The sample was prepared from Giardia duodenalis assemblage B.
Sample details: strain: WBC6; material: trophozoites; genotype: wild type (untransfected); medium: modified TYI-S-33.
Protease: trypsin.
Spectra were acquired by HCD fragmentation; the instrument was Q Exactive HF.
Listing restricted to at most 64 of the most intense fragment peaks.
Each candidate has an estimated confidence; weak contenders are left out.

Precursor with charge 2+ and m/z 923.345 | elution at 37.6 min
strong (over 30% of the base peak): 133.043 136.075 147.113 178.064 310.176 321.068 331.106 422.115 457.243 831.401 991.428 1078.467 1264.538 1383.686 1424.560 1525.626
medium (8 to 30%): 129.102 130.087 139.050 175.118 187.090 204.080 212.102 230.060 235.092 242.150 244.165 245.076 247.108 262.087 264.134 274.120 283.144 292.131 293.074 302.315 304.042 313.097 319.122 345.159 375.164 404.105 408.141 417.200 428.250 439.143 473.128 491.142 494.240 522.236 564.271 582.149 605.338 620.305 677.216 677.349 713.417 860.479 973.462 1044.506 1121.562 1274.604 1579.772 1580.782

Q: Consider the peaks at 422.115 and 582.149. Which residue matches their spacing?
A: A residue mass of 160.031, that of cysteine (C) with carbamidomethylation, matches the observed gap of 160.034.

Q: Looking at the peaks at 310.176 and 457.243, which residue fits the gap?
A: The interval measures 147.067 and matches phenylalanine (F), residue mass 147.068.

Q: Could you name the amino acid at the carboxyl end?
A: Lysine, symbol K.

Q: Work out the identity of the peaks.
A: 147.113 is y1 +K, 310.176 is y2 +Y, 457.243 is y3 +F, 620.305 is y4 +Y, 831.401 is y6 +PN, 991.428 is y7 +C[+57.0215], 1078.467 is y8 +S, 1264.538 is y9 +W, 1424.560 is y10 +C[+57.0215], 1525.626 is y11 +T, 321.068 is b2 +C[+57.0215]C[+57.0215], 422.115 is b3 +T, 582.149 is b4 +C[+57.0215], 129.102 is y1-H2O, 130.087 is y1-NH3, 404.105 is b3-H2O, 133.043 is a1, 293.074 is a2, 212.102 is int(PN), 262.087 is int(C[+57.0215]T), 274.120 is int(WS), 375.164 is int(PNY), 522.236 is int(PNYF), 136.075 is immonium Y

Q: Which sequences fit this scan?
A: C[+57.0215]C[+57.0215]TC[+57.0215]WSC[+57.0215]PNYFYK - 99%

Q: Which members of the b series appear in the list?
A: b2, b3 and b4.

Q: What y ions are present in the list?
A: y1, y2, y3, y4, y6, y7, y8, y9, y10 and y11.

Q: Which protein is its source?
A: Serine/threonine-protein phosphatase (QR46_1769, A0A132NVW0), residues 285 to 297.

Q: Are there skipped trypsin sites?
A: Zero missed sites.